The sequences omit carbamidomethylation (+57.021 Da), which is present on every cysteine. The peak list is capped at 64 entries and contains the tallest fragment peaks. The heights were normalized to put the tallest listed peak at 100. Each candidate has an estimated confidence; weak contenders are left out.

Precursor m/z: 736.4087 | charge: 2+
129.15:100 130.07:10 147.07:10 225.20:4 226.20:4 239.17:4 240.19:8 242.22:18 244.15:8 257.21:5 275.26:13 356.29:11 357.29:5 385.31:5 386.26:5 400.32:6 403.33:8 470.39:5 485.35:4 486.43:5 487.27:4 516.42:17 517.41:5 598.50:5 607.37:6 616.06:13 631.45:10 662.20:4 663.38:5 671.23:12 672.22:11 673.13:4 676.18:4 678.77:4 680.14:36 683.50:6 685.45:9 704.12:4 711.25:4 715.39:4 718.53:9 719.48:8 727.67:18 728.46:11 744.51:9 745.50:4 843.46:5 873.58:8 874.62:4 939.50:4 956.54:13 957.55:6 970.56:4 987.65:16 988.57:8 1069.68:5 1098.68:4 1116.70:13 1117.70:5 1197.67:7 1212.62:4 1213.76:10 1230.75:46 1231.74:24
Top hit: IKNENELDLQKK
Confidence: very high, 99%
Alternatives: -
Molecular formula: C63H110N18O22
Calculated monoisotopic mass: 1470.8042 Da
Precursor mass error: -0.9 ppm
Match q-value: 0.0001
Source protein: Uncharacterized protein (A0A913WWE5)
Protein positions: 1600-1611
Order taken from the database: none
Identified fragments: 129.15 -> y1-H2O, 147.07 -> y1, 225.20 -> b2-NH3, 242.22 -> b2, 257.21 -> y2-H2O, 275.26 -> y2, 356.29 -> b3, 385.31 -> y3-H2O, 403.33 -> y3, 485.35 -> b4, 516.42 -> y4, 517.41 -> y4 isotope, 616.06 -> y10²⁺, 631.45 -> y5, 680.14 -> y11²⁺, 727.67 -> precursor-H2O²⁺, 744.51 -> y6, 745.50 -> y6 isotope, 873.58 -> y7, 874.62 -> y7 isotope, 939.50 -> b8-NH3, 956.54 -> b8, 957.55 -> b8 isotope, 970.56 -> y8-NH3, 987.65 -> y8, 988.57 -> y8 isotope, 1069.68 -> b9, 1098.68 -> y9-H2O, 1116.70 -> y9, 1117.70 -> y9 isotope, 1197.67 -> b10, 1212.62 -> y10-H2O, 1213.76 -> y10-NH3, 1230.75 -> y10, 1231.74 -> y10 isotope

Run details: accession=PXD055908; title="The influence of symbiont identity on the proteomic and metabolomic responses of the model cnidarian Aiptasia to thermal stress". Organism(s): Exaiptasia diaphana. Conditions of this sample: material: host tissue fraction (symbionts removed). The proteins were cleaved with trypsin. Note that the data were acquired on Orbitrap Fusion Lumos with HCD fragmentation. Fragment m/z values are accurate only to about 0.5.